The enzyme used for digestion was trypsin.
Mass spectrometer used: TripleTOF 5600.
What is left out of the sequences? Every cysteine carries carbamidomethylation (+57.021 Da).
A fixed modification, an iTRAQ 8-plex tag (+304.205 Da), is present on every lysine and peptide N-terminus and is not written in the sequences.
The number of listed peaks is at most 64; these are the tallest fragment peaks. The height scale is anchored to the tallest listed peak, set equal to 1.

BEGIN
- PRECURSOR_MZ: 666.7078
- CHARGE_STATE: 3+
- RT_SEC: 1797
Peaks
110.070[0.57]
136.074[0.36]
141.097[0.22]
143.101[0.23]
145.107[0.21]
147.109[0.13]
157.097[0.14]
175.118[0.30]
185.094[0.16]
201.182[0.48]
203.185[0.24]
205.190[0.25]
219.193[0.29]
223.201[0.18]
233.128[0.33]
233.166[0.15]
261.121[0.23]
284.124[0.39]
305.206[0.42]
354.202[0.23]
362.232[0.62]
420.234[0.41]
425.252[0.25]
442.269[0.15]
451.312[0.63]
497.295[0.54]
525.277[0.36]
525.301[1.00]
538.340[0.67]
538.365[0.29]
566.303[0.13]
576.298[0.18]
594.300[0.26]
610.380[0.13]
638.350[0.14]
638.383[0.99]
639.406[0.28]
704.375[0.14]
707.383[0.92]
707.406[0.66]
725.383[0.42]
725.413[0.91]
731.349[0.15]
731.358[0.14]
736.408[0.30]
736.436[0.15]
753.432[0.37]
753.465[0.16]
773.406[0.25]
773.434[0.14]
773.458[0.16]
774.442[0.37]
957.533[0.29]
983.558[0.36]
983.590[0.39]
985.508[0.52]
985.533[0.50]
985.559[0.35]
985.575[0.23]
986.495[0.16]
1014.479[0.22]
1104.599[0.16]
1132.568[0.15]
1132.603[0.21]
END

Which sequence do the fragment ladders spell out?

The precursor at m/z 666.7078, charge 3+, has a neutral mass of 1997.102 Da.

In the y series, reading runs from the C-terminus and begins at water plus a proton (19.018):
y1 451.312: +432.294 = K(+304.21)
y2 538.340: +87.028 = S
y3 639.406: +101.066 = T
y4 753.432: +114.026 = N
Whole peptide (MH+) minus the last y ion: 1244.68 = an open gap

Here is the b series, read from the N-terminus and starting from a proton (1.007):
b1 362.232: +361.225 = G with the terminal +304.21
b2 525.301: +163.069 = Y
b3 638.383: +113.082 = L/I
b4 725.413: +87.030 = S
b6 985.533: +260.120 = a gap that may be L/I + M(+15.99), or P + Y (this step gives no order)
b7 1132.603: +147.070 = F

Joining the ladders at b 1132.603 and y 753.432: 113.08 = L/I

What the steps support is GYLS[260.120]FLNTSK; they leave the rest open. Any L could be I.

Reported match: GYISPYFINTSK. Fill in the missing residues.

260.120: PY, 260.116 by calculation
Peptide mass: 1997.108 Da (calculated).

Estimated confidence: 99%
Fragment matches:
- b2, 525.301
- b3, 638.383
- b4, 725.413
- y2, 538.340
- b4-H2O, 707.406
- y1, 451.312
- b1, 362.232
- a2, 497.295
- b6, 985.533
- y4, 753.432
- Imm-Y, 136.074
- y4-NH3, 736.408
- a6, 957.533
- y3, 639.406
- y5-NH3 2+, 425.252
- b7, 1132.603
- a7, 1104.599
- a3, 610.380
Apparently also in the isolation window: DSSHPADPLPSFPGLR/3 at m/z 666.35, with y1 175.118, b3 594.300, b4 731.358, y7 773.434, b7 1014.479